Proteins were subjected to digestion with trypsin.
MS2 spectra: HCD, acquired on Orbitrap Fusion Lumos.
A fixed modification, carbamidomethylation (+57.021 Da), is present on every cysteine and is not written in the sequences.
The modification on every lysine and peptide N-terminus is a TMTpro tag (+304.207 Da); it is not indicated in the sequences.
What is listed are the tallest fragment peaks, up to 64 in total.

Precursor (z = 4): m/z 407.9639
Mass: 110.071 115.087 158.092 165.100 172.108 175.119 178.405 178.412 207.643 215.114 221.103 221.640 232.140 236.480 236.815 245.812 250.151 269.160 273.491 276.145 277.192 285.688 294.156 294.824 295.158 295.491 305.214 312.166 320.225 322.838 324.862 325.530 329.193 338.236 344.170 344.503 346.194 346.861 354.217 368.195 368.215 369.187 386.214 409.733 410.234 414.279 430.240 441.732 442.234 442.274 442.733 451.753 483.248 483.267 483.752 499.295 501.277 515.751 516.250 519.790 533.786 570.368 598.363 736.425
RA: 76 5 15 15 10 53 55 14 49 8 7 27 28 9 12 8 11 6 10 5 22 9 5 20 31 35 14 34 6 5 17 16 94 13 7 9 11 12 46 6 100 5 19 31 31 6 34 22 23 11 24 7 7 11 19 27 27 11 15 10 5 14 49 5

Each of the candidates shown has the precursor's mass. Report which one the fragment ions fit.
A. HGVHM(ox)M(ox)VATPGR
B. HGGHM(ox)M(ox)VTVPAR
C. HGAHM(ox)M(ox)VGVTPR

A: HGVHM(ox)M(ox)VATPGR. b and y ions matched to peaks: 15 for A, 6 for B and 5 for C.

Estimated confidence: very strong, 99%
Fragment ions:
* 110.071 = imm. H
* 158.092 = y1-NH3
* 165.100 = y3^2+
* 175.119 = y1
* 215.114 = y2-NH3
* 221.640 = b1^2+
* 232.140 = y2
* 245.812 = b4^3+
* 250.151 = b2^2+
* 294.156 = int. GVH
* 294.824 = b5^3+
* 305.214 = tag ion
* 312.166 = y3-NH3
* 329.193 = y3
* 368.215 = b4^2+
* 414.279 = a1
* 430.240 = y4
* 441.732 = b5^2+
* 442.234 = b5^2+ isotope
* 442.274 = b1
* 442.733 = b5^2+ 2nd isotope
* 483.267 = y5-H2O
* 499.295 = b2
* 501.277 = y5
* 570.368 = a3
* 598.363 = b3